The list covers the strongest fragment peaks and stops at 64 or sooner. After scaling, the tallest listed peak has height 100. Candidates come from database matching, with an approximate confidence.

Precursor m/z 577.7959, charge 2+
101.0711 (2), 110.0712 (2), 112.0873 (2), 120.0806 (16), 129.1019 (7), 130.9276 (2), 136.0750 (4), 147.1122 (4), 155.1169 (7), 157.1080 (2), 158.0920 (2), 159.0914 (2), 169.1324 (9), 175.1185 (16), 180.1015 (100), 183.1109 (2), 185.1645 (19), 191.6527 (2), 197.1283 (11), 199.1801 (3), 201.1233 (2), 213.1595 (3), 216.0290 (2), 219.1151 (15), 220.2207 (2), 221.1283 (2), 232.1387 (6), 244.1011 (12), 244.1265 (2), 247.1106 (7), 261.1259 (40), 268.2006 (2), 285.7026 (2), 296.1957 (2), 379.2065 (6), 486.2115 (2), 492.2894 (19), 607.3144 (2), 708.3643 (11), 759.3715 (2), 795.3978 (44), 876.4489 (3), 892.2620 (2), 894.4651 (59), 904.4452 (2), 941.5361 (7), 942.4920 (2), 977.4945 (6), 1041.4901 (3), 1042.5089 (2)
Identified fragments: immonium R-NH3 at 112.0873, immonium F at 120.0806, y1-H2O at 157.1080, y1-NH3 at 158.0920, y1 at 175.1185, b2-CH4SO at 197.1283, internal M[+15.9949]V-CO at 219.1151, y2 at 232.1387, internal M[+15.9949]V at 247.1106, b2 at 261.1259, b3-CH4SO at 296.1957, y3 at 379.2065, y4 at 492.2894, y5 at 607.3144, y6 at 708.3643, y7 at 795.3978, y8-H2O at 876.4489, y8 at 894.4651, y9-CH4SO at 977.4945, y9 at 1041.4901
Best candidate: IM[+15.9949]VSTDLFGR (confident, 99%)
Formula: C50H83N13O16S
Mass error: -2.5 ppm
Intensity explained: 56%
Bonds covered: 9 of 9
Order not fixed by the main ion series: none

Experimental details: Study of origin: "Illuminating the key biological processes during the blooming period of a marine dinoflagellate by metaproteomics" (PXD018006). The sample was sourced from Prorocentrum donghaiense. Recorded for this sample: material: cells (field phytoplankton); setting: coastal sea, dinoflagellate bloom area; extract: tryptic peptides, high-pH reversed-phase fraction. The proteins had been digested by trypsin. Instrument used: Q Exactive HF. Fragmentation used: HCD.